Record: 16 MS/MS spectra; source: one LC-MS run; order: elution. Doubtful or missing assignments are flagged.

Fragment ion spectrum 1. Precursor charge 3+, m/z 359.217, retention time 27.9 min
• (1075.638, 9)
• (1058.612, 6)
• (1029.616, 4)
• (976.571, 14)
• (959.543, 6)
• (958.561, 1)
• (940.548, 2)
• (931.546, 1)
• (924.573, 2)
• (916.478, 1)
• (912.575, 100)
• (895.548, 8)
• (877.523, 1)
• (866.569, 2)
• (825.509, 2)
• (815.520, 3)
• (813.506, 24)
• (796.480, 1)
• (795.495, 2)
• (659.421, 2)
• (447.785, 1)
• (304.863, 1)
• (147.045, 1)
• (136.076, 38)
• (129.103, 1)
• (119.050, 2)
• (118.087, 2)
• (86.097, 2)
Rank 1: YPRKGRISV
Match probability: 99%
Protein match: Dihydropyrimidinase-related protein 3 (DPYSL3, Q14195)
Annotated peaks: 86.10 is L/I immonium, 118.09 is y1, 136.08 is Y immonium, 304.86 is y8+++, 447.79 is y8-H2O++, 659.42 is y6, 815.52 is y7, 895.55 is y8-NH3, 912.58 is y8, 940.55 is b8-H2O, 958.56 is b8, 1075.64 is parent

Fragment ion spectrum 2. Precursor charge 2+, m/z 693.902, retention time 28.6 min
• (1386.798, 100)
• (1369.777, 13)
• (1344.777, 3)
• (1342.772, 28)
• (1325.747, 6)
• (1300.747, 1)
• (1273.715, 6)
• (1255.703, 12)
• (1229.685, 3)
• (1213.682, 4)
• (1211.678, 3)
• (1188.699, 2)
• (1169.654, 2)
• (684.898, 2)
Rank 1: TPRRPFEKSRL
Match probability: 60%
Not ruled out: LSGELREVKKDL (confidence 5%)
Different peptides fit this precursor.
Annotated peaks, taking the likeliest candidate: 684.90 is parent-H2O++, 1188.70 is y9, 1255.70 is b10, 1386.80 is parent

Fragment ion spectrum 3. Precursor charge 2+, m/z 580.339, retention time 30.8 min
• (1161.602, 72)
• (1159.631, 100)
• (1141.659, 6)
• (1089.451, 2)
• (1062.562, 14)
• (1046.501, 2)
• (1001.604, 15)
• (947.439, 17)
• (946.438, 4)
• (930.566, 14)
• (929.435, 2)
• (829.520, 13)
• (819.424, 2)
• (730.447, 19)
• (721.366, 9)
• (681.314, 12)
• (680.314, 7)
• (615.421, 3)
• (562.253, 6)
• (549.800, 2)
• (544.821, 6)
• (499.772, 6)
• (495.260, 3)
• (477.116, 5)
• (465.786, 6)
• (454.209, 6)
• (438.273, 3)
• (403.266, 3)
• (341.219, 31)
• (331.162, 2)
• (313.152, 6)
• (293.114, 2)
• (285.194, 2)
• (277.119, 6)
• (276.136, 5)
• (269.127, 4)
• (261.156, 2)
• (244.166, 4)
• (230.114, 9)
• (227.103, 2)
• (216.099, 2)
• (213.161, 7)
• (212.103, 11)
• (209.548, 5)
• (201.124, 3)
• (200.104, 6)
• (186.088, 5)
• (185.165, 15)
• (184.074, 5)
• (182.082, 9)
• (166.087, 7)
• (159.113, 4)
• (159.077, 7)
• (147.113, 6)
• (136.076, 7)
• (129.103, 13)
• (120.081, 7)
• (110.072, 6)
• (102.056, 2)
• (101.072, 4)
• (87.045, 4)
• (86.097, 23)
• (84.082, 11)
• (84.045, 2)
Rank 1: ASATVDIVQKK
Match probability: 99%
Protein match: AP-4 complex subunit beta-1 (AP4B1, Q9Y6B7)
Annotated peaks: 84.05 is Q-NH3 immonium, 84.08 is K-NH3 immonium, 86.10 is L/I immonium, 101.07 is Q immonium, 129.10 is y1-H2O, 147.11 is y1, 159.08 is b2, 212.10 is b3-H2O, 230.11 is b3, 313.15 is b4-H2O, 331.16 is b4, 341.22 is internal-IVQ, 403.27 is y3, 465.79 is y8++, 544.82 is y10++, 615.42 is y5, 730.45 is y6, 829.52 is y7, 930.57 is y8, 1001.60 is y9

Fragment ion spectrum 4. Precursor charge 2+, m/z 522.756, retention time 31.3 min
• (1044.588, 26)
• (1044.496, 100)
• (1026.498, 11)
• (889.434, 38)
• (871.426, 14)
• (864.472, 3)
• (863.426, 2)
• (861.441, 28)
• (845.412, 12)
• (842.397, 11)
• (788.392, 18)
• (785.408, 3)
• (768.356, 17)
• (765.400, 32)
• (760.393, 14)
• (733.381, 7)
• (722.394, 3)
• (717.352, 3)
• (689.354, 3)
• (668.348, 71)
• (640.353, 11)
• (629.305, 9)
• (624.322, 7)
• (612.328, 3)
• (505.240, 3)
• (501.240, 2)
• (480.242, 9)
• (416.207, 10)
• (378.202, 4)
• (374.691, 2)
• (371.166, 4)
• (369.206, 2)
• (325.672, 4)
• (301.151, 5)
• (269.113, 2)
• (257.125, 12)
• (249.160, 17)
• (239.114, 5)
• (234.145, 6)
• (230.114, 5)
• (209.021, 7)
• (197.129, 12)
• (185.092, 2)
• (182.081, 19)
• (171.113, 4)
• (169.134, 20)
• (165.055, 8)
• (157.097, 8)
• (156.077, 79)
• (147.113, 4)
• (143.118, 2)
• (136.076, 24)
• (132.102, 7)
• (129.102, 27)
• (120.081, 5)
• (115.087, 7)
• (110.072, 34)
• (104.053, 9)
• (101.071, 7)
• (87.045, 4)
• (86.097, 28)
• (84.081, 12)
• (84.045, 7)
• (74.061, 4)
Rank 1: MQRPGFATH
Match probability: 99%
Protein match: Integrin beta-4 (ITGB4, P16144)
Annotated peaks: 74.06 is T immonium, 84.05 is Q-NH3 immonium, 101.07 is Q immonium, 104.05 is M immonium, 110.07 is H immonium, 120.08 is F immonium, 156.08 is y1, 239.11 is y2-H2O, 257.13 is y2, 416.21 is b3, 629.31 is y6, 689.35 is a6, 717.35 is b6, 760.39 is a7, 785.41 is y7, 788.39 is b7, 861.44 is a8, 871.43 is b8-H2O, 889.43 is b8
Probably mixed in: GQRPTQPVY, 2+, precursor 523.28. Ions: 182.08 is y1, 378.20 is y3, 668.35 is b6, 765.40 is b7, 864.47 is b8

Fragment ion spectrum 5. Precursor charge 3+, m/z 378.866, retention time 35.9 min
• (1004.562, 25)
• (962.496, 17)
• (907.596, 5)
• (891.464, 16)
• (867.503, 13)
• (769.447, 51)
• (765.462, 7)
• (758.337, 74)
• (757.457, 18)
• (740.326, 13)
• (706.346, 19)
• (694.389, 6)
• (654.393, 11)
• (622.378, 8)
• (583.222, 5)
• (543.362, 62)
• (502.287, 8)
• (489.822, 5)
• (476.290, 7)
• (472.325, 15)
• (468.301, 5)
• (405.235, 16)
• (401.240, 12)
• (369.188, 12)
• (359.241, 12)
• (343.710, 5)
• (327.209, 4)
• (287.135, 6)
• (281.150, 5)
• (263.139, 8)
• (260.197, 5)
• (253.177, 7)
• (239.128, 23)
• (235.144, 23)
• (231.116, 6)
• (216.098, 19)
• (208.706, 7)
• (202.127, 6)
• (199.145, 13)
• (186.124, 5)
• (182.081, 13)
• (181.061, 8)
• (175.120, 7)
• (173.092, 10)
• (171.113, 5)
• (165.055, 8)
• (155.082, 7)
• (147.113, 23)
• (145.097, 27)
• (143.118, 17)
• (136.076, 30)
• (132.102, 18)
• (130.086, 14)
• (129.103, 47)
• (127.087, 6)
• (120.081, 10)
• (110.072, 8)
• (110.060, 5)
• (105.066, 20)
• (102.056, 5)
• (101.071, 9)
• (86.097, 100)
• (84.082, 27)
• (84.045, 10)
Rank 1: ATAGKDDCLLK
Match probability: 99%
Annotated peaks: 84.08 is K-NH3 immonium, 86.10 is L/I immonium, 129.10 is y1-H2O, 130.09 is y1-NH3, 145.10 is a2, 147.11 is y1, 155.08 is b2-H2O, 173.09 is b2, 260.20 is y2, 476.29 is y4, 706.35 is y6, 891.46 is y8, 962.50 is y9

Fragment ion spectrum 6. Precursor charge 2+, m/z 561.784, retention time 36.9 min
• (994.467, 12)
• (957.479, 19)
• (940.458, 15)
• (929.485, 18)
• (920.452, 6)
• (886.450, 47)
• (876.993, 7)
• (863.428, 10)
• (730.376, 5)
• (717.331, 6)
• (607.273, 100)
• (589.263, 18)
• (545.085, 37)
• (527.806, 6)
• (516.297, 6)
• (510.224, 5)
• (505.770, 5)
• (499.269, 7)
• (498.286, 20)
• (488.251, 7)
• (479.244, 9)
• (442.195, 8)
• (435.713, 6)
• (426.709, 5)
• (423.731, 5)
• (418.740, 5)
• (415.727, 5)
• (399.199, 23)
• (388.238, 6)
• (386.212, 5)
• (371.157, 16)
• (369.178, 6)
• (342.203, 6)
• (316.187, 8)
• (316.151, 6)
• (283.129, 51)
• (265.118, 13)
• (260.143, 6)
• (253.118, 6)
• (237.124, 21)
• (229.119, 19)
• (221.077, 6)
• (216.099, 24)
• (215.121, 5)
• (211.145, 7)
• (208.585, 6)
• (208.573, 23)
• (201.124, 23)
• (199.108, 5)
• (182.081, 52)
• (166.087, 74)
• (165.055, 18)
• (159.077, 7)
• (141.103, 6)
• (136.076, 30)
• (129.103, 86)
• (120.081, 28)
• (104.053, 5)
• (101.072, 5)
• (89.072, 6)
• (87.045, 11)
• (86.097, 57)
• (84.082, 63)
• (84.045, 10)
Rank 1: KMKQPGTDAF
Match probability: 99%
Protein match: MYND-type zinc finger-containing chromatin reader ZMYND8 (ZMYND8, Q9ULU4)
Annotated peaks: 84.05 is Q-NH3 immonium, 84.08 is K-NH3 immonium, 101.07 is Q immonium, 104.05 is M immonium, 120.08 is F immonium, 166.09 is y1, 237.12 is y2, 260.14 is b2, 371.16 is internal-PGTD, 386.21 is b7++, 388.24 is b3, 442.20 is internal-PGTDA, 479.24 is b9++, 498.29 is b4-H2O, 499.27 is b4-NH3, 510.22 is y5, 516.30 is b4, 589.26 is y6-H2O, 607.27 is y6, 863.43 is y8, 886.45 is b8, 929.49 is a9, 940.46 is b9-NH3, 957.48 is b9, 994.47 is y9

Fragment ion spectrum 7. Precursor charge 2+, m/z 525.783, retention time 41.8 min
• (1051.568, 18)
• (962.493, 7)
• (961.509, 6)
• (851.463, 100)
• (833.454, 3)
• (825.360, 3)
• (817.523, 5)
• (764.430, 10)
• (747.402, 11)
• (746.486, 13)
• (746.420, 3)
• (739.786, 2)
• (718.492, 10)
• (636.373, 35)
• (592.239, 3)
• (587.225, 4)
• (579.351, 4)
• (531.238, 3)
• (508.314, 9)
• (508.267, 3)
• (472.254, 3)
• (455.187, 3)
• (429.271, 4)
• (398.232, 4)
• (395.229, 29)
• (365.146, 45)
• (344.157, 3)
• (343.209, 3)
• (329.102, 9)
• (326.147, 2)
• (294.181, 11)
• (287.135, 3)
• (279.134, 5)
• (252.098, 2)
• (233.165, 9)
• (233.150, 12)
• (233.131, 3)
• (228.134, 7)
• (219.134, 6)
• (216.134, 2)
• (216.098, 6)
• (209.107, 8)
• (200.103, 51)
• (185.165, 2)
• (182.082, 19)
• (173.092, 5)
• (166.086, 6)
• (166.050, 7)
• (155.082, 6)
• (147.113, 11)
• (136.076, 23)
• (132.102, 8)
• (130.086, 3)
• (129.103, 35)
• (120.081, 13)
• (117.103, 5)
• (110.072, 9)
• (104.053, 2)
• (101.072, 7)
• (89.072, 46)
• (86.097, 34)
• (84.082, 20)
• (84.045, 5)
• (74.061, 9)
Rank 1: AQSQGAITFK
Match probability: 99%
Protein match: MAGUK p55 subfamily member 7 (MPP7, Q5T2T1)
Annotated peaks: 74.06 is T immonium, 84.05 is Q-NH3 immonium, 84.08 is K-NH3 immonium, 86.10 is L/I immonium, 101.07 is Q immonium, 120.08 is F immonium, 129.10 is y1-H2O, 130.09 is y1-NH3, 147.11 is y1, 200.10 is b2, 216.10 is internal-QS, 287.14 is b3, 294.18 is y2, 326.15 is internal-QSQ-H2O, 344.16 is internal-QSQ, 395.23 is y3, 455.19 is b5-NH3, 508.31 is y4, 579.35 is y5, 636.37 is y6, 746.42 is y7-H2O, 747.40 is y7-NH3, 764.43 is y7, 833.45 is y8-H2O, 851.46 is y8, 961.51 is y9-H2O, 962.49 is y9-NH3

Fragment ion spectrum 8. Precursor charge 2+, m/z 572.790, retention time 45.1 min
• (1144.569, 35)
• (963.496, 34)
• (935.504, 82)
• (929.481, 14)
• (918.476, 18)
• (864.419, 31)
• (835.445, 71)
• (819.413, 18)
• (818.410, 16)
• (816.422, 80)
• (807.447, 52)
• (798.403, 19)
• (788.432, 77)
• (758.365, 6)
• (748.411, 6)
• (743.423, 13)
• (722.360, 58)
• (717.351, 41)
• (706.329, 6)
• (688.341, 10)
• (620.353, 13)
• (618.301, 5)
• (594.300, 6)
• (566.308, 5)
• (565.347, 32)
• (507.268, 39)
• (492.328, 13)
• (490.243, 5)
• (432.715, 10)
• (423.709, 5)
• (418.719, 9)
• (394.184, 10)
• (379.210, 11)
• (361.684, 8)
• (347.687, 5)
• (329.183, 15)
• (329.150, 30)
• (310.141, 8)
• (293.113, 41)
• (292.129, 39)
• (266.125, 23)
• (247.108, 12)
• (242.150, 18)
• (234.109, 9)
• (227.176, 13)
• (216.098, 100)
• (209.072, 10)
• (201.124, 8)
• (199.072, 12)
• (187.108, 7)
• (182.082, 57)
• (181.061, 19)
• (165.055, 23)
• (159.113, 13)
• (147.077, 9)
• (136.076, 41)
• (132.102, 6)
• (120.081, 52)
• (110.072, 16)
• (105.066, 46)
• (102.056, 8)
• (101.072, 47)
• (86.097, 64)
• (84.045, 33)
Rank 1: SQIQHQLQY
Match probability: 99%
Protein match: Phosphatase and actin regulator 1 (PHACTR1, Q9C0D0)
Annotated peaks: 84.05 is Q-NH3 immonium, 86.10 is L/I immonium, 101.07 is Q immonium, 110.07 is H immonium, 136.08 is Y immonium, 182.08 is y1, 199.07 is b2-NH3, 216.10 is b2, 292.13 is y2-H2O, 293.11 is y2-NH3, 310.14 is y2, 329.18 is b3, 361.68 is b6++, 379.21 is internal-IQH, 394.18 is internal-QHQ, 507.27 is internal-QIQH, 566.31 is a5, 594.30 is b5, 688.34 is y5, 722.36 is b6, 807.45 is a7, 818.41 is b7-NH3, 835.45 is b7, 929.48 is y7, 935.50 is a8, 963.50 is b8

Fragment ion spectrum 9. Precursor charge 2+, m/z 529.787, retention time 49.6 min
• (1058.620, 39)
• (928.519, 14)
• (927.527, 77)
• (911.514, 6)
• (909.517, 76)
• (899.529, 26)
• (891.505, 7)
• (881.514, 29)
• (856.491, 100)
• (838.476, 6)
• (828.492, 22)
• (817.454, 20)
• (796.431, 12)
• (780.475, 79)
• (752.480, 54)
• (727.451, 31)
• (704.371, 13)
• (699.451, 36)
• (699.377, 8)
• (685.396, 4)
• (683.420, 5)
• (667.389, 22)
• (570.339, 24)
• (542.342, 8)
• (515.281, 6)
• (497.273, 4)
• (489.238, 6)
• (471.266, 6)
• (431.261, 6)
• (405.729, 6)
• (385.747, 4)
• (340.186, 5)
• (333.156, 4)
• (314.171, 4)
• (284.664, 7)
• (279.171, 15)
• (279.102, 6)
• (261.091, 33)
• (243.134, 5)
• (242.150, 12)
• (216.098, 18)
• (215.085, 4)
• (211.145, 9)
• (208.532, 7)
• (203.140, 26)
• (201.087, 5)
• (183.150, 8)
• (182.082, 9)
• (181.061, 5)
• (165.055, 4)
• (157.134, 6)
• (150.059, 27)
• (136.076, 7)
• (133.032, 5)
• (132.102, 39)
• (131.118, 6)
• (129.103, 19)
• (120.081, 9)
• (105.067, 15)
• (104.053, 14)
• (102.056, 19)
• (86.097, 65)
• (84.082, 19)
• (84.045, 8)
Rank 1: KARDVPLEM
Match probability: 99%
Protein match: Homeobox protein BarH-like 2 (BARX2, Q9UMQ3)
Annotated peaks: 84.05 is E-H2O immonium, 84.08 is K-NH3 immonium, 86.10 is L/I immonium, 102.06 is E immonium, 104.05 is M immonium, 150.06 is y1, 261.09 is y2-H2O, 279.10 is y2, 340.19 is internal-PLE, 471.27 is b4, 489.24 is y4, 542.34 is a5, 570.34 is b5, 667.39 is b6, 752.48 is a7, 780.48 is b7, 891.51 is b8-H2O, 909.52 is b8

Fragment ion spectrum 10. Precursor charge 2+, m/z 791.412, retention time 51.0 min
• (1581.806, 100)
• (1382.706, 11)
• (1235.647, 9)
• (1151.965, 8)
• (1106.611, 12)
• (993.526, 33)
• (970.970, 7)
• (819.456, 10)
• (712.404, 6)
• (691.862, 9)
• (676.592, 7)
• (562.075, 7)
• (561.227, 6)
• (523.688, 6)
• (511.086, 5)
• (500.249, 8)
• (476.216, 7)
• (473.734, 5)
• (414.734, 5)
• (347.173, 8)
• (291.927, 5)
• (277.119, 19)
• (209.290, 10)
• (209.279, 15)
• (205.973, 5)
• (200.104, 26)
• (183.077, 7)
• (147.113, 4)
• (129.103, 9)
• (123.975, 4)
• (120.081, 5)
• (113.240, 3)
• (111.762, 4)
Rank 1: AQFELSSGKEGSLTK
Match probability: 90%
Protein match: Crooked neck-like protein 1 (CRNKL1, Q9BZJ0)
Annotated peaks: 120.08 is F immonium, 129.10 is y1-H2O, 147.11 is y1, 183.08 is b2-NH3, 200.10 is b2, 347.17 is b3, 476.22 is b4, 691.86 is y13++, 819.46 is y8, 993.53 is y10, 1106.61 is y11, 1235.65 is y12, 1382.71 is y13, 1581.81 is parent

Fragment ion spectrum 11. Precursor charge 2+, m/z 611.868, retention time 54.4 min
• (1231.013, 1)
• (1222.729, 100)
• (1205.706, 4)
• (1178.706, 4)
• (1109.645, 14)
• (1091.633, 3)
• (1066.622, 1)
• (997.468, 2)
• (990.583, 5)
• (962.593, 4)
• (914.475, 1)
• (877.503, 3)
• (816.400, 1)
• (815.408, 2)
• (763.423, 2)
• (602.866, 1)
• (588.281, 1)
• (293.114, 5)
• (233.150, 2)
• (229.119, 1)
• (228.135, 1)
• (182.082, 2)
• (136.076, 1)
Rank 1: RPRPTTAPITI
Match probability: 90%
Protein match: Rho GTPase-activating protein 29 (ARHGAP29, Q52LW3)
Annotated peaks: 233.15 is y2, 602.87 is parent-H2O++, 763.42 is b7-NH3, 877.50 is b8, 962.59 is a9, 990.58 is b9, 1066.62 is y10, 1091.63 is b10, 1222.73 is parent

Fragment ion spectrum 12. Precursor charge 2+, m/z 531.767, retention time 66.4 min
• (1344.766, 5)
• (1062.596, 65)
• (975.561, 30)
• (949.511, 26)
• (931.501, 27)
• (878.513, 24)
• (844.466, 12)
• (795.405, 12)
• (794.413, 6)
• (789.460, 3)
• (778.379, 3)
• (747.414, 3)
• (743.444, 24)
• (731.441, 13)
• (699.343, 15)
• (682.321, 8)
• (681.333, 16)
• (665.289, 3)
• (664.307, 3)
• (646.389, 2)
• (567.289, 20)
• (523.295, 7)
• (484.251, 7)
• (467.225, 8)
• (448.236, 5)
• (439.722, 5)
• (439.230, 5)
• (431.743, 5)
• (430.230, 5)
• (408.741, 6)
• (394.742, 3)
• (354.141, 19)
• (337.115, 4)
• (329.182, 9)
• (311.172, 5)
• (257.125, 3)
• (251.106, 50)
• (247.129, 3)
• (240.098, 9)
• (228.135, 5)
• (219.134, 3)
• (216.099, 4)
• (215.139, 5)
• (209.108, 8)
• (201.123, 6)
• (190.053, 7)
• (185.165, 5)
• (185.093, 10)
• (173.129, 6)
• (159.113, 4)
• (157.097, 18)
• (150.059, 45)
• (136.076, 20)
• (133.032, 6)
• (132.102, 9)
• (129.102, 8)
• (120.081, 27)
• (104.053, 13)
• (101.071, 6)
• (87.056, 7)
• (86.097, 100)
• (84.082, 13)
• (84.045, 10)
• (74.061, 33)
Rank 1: QQNLTNITM
Match probability: 99%
Protein match: Exocyst complex component 4 (EXOC4, Q96A65)
Annotated peaks: 74.06 is T immonium, 84.05 is Q-NH3 immonium, 86.10 is L/I immonium, 87.06 is N immonium, 101.07 is a1, 104.05 is M immonium, 150.06 is y1, 240.10 is b2-NH3, 251.11 is y2, 257.13 is b2, 311.17 is internal-NLT-H2O, 329.18 is internal-NLT, 354.14 is b3-NH3, 430.23 is internal-TNIT, 467.23 is b4-NH3, 484.25 is b4, 567.29 is b5-H2O, 681.33 is b6-H2O, 682.32 is b6-NH3, 699.34 is b6, 794.41 is b7-H2O, 795.41 is b7-NH3
Probably mixed in: SPFSRKLDL, 2+, precursor 531.80. Ions: 132.10 is y1, 185.09 is b2, 247.13 is y2, 731.44 is y6, 878.51 is y7, 931.50 is b8, 975.56 is y8

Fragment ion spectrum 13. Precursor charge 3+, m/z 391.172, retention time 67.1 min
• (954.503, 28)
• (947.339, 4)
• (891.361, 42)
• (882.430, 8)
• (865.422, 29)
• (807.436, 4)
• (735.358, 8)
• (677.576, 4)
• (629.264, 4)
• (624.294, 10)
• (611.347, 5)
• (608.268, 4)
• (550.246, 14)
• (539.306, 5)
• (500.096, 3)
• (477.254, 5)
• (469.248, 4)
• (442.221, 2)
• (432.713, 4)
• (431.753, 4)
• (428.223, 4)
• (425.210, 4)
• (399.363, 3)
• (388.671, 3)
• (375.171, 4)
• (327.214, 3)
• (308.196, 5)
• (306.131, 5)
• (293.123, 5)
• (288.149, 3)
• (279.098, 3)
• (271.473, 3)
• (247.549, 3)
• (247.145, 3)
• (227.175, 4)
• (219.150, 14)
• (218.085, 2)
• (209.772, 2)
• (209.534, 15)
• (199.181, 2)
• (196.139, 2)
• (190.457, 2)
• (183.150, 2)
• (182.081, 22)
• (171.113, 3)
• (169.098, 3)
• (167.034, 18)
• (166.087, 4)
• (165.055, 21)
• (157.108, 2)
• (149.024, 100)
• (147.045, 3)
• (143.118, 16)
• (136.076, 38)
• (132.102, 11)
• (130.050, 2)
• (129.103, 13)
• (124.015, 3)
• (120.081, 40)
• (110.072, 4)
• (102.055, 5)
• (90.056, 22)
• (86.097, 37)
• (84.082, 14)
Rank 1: RMHTCFDVY
Match probability: 99%
Protein match: Exostosin-2 (EXT2, Q93063)
Annotated peaks: 110.07 is H immonium, 120.08 is F immonium, 136.08 is Y immonium, 182.08 is y1, 288.15 is b2, 306.13 is b5-H2O++, 388.67 is b6++, 425.21 is b3, 629.26 is b5, 891.36 is b7

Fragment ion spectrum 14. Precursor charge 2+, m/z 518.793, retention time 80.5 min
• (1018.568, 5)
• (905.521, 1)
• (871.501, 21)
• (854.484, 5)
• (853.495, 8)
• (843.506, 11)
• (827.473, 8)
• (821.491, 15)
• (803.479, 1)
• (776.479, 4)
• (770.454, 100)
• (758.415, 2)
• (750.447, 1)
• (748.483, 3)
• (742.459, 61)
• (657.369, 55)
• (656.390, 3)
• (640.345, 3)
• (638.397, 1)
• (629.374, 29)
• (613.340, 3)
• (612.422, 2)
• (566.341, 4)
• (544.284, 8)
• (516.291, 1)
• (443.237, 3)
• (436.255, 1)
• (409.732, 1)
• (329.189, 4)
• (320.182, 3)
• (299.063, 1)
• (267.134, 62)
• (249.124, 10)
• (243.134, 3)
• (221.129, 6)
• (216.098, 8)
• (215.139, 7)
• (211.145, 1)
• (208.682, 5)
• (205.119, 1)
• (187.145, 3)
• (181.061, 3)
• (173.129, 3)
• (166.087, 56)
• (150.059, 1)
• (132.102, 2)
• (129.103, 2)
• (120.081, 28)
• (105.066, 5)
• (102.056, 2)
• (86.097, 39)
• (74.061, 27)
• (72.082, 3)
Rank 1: SQARTLITF
Match probability: 99%
Protein match: Nuclear pore complex protein Nup93 (NUP93, Q8N1F7)
Annotated peaks: 74.06 is T immonium, 86.10 is L/I immonium, 120.08 is F immonium, 166.09 is y1, 187.15 is internal-TL-CO, 215.14 is internal-TL, 216.10 is b2, 249.12 is y2-H2O, 267.13 is y2, 320.18 is b6-H2O++, 329.19 is b6++, 436.26 is b8++, 443.24 is b4, 516.29 is a5, 544.28 is b5, 629.37 is a6, 640.35 is b6-NH3, 657.37 is b6, 742.46 is a7, 750.45 is y6, 770.45 is b7, 803.48 is y7-H2O, 821.49 is y7, 843.51 is a8, 853.50 is b8-H2O, 871.50 is b8

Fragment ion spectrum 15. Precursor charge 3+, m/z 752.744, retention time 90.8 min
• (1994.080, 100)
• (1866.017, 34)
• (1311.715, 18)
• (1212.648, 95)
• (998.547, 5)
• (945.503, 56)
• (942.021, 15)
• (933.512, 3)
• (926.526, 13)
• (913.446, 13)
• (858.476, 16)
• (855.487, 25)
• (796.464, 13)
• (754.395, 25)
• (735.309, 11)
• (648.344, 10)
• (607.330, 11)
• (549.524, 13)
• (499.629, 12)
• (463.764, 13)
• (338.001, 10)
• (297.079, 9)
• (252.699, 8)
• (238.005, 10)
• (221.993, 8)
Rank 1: LRTWGLQATNAVSPLKEQIM
Match probability: 90%
Protein match: Ubiquinone biosynthesis monooxygenase COQ6, mitochondrial (COQ6, Q9Y2Z9)
Annotated peaks: 463.76 is b8++, 648.34 is y5, 855.49 is b7, 858.48 is y7, 926.53 is b8, 933.51 is b17++, 945.50 is y8, 1212.65 is b11, 1311.72 is b12, 1866.02 is b17, 1994.08 is b18

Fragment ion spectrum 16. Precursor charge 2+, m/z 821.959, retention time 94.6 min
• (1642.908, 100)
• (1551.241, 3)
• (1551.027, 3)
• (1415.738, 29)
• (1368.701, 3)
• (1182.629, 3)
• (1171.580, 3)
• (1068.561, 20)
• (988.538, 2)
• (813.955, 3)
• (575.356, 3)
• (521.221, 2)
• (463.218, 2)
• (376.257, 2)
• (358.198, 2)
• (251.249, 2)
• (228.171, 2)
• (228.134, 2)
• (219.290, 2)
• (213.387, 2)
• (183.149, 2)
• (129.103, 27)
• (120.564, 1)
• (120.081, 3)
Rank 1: KVSFLSALEEYTKK
Match probability: 90%
Protein match: Apolipoprotein A-I (APOA1, P02647)
Annotated peaks: 120.08 is F immonium, 129.10 is y1-H2O, 228.17 is b2, 376.26 is y3, 575.36 is b5, 1068.56 is y9, 1368.70 is b12, 1415.74 is y12, 1642.91 is parent

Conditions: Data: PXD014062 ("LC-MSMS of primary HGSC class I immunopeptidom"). This sample is of Homo sapiens origin. Survey of the MHC class I immunopeptidome of primary high-grade serous ovarian cancer tumors to find tumor-specific antigens, including those from non-exonic and aberrantly expressed sequences. Each tumor was analysed separately, with some tumors injected twice; there are no treatment or control groups. Recorded for this sample: material: ovarian tumor tissue; clinical group: high-grade serous ovarian carcinoma; extract: MHC class I immunoprecipitated peptides (W6/32). These peptides were analyzed without prior protease digestion. Instrument: Q Exactive HF.